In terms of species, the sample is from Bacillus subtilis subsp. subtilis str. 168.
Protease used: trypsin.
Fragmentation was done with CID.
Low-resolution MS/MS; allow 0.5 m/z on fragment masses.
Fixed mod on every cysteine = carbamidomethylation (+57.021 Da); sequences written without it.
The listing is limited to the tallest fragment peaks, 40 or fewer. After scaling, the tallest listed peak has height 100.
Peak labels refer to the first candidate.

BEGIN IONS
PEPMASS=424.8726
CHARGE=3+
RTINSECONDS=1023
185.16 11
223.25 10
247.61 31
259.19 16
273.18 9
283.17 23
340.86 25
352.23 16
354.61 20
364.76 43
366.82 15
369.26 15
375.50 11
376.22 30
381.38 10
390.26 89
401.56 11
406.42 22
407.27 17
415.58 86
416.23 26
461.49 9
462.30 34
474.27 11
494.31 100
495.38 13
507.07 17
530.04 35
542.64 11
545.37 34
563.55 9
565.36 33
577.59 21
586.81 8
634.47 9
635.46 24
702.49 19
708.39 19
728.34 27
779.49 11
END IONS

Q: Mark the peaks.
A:
  494.31 y4
  247.61 y4^2
  565.36 y5 +A
  283.17 y5^2
  728.34 y6 +Y
  364.76 y6^2
  401.56 y10^3
  474.27 b4
  545.37 b5 +A
  273.18 b5^2
  708.39 b6 +Y
  779.49 b7 +A
  390.26 b7^2
  381.38 b7-H2O^2
  495.38 y4 iso1

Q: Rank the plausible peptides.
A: ARDMAYAPYSK 99%

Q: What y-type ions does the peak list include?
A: y4, y5, y6 and y10.

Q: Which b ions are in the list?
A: b4, b5, b6 and b7.

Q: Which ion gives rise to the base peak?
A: m/z 494.31 represents y4, namely the last 4 residues (PYSK), charge 1+.

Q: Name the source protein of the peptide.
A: Cytidine deaminase (cdd, P19079), residues 13 to 23; the same sequence is also encoded elsewhere (other genes: 1).